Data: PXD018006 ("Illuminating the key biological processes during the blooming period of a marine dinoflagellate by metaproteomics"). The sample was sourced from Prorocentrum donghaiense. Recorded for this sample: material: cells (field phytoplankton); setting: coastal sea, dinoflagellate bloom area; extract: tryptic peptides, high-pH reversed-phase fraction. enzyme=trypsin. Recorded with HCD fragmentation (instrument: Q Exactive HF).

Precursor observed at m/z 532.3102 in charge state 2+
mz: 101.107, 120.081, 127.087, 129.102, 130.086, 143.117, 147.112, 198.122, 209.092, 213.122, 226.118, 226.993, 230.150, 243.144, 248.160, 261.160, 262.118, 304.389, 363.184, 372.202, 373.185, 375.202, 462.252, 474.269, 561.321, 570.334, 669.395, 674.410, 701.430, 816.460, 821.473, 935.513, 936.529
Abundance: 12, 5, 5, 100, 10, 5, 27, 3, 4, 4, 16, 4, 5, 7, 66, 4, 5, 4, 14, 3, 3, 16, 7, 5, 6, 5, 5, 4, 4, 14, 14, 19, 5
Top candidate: none found
Observed mass: 1062.606 Da